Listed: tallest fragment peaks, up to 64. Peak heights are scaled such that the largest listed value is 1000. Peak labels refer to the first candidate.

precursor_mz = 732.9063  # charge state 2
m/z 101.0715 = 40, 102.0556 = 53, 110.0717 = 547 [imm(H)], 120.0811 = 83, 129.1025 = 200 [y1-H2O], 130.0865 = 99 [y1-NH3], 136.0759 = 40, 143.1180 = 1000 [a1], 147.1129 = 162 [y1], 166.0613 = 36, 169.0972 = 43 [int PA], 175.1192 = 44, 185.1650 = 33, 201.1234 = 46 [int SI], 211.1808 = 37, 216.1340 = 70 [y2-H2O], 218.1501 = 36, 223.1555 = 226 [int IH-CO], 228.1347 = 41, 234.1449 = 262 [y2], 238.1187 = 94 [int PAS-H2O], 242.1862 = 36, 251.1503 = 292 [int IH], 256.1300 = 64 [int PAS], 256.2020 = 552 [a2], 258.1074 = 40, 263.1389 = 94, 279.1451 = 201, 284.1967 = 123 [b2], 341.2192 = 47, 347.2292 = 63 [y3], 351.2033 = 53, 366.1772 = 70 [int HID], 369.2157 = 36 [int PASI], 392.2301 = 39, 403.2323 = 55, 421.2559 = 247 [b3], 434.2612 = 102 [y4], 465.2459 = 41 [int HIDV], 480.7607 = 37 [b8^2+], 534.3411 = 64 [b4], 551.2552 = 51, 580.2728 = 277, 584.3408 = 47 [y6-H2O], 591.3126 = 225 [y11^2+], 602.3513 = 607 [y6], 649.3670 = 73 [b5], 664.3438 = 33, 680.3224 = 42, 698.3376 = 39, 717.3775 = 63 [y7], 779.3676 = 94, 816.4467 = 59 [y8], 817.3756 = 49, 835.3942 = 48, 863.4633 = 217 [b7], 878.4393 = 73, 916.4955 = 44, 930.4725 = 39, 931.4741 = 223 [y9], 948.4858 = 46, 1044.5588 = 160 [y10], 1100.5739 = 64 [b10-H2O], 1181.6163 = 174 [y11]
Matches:
1. (cam)-IIHIDVDPASISK [0.70]
Observed mass: 1463.798 Da

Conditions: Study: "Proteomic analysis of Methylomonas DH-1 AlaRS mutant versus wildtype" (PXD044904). The sample was obtained from Methylomonas sp. Cell lysate proteins (100 µg) in TEAB reduced with DTT, alkylated with IAA, trypsin-digested, desalted on Oasis HLB; nanoLC on PepMap C18 50 cm, 130 min gradient; Q Exactive Plus positive mode, data-dependent top 12. The sample: strain: DH-1; material: cells; medium: nitrate mineral salts medium with 20% methane. Proteins were proteolysed with trypsin. Fragment spectra were generated by HCD and measured on Q Exactive Plus.